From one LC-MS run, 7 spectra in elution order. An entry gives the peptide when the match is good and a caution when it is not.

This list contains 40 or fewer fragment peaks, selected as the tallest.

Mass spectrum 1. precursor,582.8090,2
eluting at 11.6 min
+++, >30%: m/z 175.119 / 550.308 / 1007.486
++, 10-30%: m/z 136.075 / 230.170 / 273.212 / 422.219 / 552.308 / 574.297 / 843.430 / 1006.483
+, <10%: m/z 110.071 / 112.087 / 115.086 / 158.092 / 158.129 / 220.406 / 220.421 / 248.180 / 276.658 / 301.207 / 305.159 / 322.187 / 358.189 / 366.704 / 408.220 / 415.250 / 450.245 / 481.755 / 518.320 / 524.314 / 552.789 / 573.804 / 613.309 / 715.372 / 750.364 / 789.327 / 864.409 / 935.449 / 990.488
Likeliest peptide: [TMT6plex]-ANHYQFR
ID confidence: firm, 99%
Alternatives: n/a
Modified residues: a TMT 6/10/11-plex tag on the N-terminus | Formula: C50[13C]4H78N15[15N]O13 | Matched intensity: 53%
Annotation:
mz,ion
175.12,y1
322.19,y2
450.25,y3
613.31,y4
750.36,y5
864.41,y6
301.21,b1
415.25,b2
552.31,b3
715.37,b4
358.19,b4^2+
843.43,b5
422.22,b5^2+
158.09,y1-NH3
305.16,y2-NH3
273.21,a1
524.31,a3
573.80,prec-H2O^2+
574.30,prec-NH3^2+
110.07,imm. H
112.09,imm. R-NH3
136.08,imm. Y
230.17,cleaved tag

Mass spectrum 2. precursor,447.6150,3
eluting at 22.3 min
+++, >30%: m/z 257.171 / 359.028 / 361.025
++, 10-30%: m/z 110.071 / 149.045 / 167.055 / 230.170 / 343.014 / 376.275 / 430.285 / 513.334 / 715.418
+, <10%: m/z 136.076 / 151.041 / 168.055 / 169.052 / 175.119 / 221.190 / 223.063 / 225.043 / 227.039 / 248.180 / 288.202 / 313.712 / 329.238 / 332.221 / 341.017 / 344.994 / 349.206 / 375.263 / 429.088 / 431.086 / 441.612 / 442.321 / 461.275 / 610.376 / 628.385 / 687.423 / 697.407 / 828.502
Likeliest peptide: [TMT6plex]-VTPTSLHK[TMT6plex]
ID confidence: firm, 99%
Alternatives: n/a
Modified residues: a TMT 6/10/11-plex tag on the N-terminus and a TMT 6/10/11-plex tag on K8 | Formula: C55[13C]8H107N13[15N]2O16 | Matched intensity: 42%
Annotation:
mz,ion
376.28,y1
513.33,y2
257.17,y2^2+
313.71,y3^2+
329.24,b1
430.29,b2
628.39,b4
715.42,b5
828.50,b6
610.38,b4-H2O
697.41,b5-H2O
687.42,a5
441.61,prec-H2O^3+
110.07,imm. H
230.17,cleaved tag

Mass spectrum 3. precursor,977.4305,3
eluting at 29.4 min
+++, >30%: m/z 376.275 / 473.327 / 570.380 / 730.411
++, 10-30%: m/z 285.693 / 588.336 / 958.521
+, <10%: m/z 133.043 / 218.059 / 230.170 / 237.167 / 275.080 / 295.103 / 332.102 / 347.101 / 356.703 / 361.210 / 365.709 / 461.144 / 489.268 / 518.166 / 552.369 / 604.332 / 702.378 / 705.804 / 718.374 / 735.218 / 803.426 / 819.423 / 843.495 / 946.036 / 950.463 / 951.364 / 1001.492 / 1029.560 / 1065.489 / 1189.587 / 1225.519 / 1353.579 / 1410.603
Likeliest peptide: [TMT6plex]-MQVNTM[Oxidation]DC[Carbamidomethyl]QGC[Carbamidomethyl]GNC[Carbamidomethyl]ADIC[Carbamidomethyl]PPK[TMT6plex]
ID confidence: firm, 99%
Alternatives: n/a
Modified residues: a TMT 6/10/11-plex tag on the N-terminus, oxidation on M6, carbamidomethylation on C8, carbamidomethylation on C11, carbamidomethylation on C14, carbamidomethylation on C18 and a TMT 6/10/11-plex tag on K21 | Formula: C110[13C]8H194N32[15N]2O40S6 | Matched intensity: 92%
Annotation:
mz,ion
376.28,y1
473.33,y2
237.17,y2^2+
570.38,y3
285.69,y3^2+
730.41,y4
365.71,y4^2+
843.50,y5
958.52,y6
1029.56,y7
1189.59,y8
361.21,b1
489.27,b2
588.34,b3
702.38,b4
803.43,b5
950.46,b6
1065.49,b7
1225.52,b8
1353.58,b9
1410.60,b10
552.37,y3-H2O
1001.49,b7-CH4SO
218.06,GC[Carbamidomethyl] internal
275.08,NC[Carbamidomethyl] internal
332.10,C[Carbamidomethyl]GN internal
347.10,C[Carbamidomethyl]AD internal
461.14,DC[Carbamidomethyl]QG internal
133.04,imm. C(cam)
230.17,cleaved tag

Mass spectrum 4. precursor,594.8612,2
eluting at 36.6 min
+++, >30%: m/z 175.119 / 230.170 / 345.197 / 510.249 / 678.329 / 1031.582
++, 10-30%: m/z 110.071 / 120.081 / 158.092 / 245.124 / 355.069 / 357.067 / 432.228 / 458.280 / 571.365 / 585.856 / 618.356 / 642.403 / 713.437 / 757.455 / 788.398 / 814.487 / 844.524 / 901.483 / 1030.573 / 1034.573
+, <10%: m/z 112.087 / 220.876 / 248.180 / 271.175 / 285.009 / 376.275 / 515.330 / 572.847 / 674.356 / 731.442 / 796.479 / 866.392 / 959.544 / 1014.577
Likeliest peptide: [TMT6plex]-DLLAATISR
ID confidence: firm, 99%
Alternatives: n/a
Modified residues: a TMT 6/10/11-plex tag on the N-terminus | Formula: C49[13C]4H94N13[15N]O16 | Matched intensity: 52%
Annotation:
mz,ion
175.12,y1
618.36,y6
731.44,y7
844.52,y8
345.20,b1
458.28,b2
571.37,b3
642.40,b4
713.44,b5
814.49,b6
158.09,y1-NH3
245.12,y2-NH3
796.48,b6-H2O
585.86,prec-H2O^2+
112.09,imm. R-NH3
230.17,cleaved tag

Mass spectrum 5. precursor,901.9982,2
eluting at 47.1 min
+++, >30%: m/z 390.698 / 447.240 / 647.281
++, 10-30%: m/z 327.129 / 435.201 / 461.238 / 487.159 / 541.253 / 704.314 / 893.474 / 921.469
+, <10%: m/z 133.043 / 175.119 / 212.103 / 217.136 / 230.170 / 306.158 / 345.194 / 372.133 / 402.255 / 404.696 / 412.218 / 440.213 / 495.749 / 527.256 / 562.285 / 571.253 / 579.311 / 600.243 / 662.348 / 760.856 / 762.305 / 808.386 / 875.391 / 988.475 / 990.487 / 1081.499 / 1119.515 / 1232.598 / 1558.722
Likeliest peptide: [TMT6plex]-VGVFVDQSPDEILR
ID confidence: tentative, 60%
Alternatives: none of these (tentative, 40%)
Annotation:
mz,ion
175.12,y1
893.47,prec-NH3^2+
230.17,cleaved tag

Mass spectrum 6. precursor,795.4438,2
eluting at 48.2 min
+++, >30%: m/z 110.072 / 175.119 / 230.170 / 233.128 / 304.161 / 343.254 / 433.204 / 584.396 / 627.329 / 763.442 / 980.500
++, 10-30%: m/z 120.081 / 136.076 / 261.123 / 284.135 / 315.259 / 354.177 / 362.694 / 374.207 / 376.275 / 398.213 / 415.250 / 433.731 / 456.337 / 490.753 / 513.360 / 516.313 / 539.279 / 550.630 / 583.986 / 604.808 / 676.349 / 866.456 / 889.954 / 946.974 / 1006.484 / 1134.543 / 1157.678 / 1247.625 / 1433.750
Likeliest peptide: [TMT6plex]-LLGAPTFLDEER
ID confidence: firm, 99%
Alternatives: n/a
Modified residues: a TMT 6/10/11-plex tag on the N-terminus | Formula: C69[13C]4H117N16[15N]O22 | Matched intensity: 42%
Annotation:
mz,ion
175.12,y1
304.16,y2
433.20,y3
1006.48,y8
1134.54,y10
1247.63,y11
343.25,b1
456.34,b2
513.36,b3
584.40,b4
1157.68,b9
315.26,a1
120.08,imm. F
230.17,cleaved tag

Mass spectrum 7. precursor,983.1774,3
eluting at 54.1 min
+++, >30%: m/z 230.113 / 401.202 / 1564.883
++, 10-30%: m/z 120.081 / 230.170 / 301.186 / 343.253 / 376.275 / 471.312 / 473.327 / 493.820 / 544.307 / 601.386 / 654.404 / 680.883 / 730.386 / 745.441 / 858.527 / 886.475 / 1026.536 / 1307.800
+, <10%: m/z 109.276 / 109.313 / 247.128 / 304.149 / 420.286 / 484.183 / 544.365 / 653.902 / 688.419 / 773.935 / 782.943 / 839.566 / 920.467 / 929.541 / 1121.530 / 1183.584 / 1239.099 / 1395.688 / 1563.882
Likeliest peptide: [TMT6plex]-LQYGSFEEFAGEMGGEFPLRPK[TMT6plex]
ID confidence: good, 90%
Alternatives: n/a
Modified residues: a TMT 6/10/11-plex tag on the N-terminus and a TMT 6/10/11-plex tag on K22 | Formula: C130[13C]8H205N29[15N]2O38S | Matched intensity: 26%
Annotation:
mz,ion
376.28,y1
473.33,y2
839.57,y5
420.29,y5^2+
493.82,y6^2+
680.88,y10^2+
1239.10,y20^2+
343.25,b1
471.31,b2
1183.58,b8
120.08,imm. F
230.17,cleaved tag

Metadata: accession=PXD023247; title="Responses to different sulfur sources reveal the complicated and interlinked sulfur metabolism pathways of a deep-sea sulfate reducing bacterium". This one is from Oceanidesulfovibrio marinus. Experimental condition: run type: fraction series; strain: CS1; material: cells. The protease here was trypsin. Recorded with HCD fragmentation (instrument: Q Exactive Plus).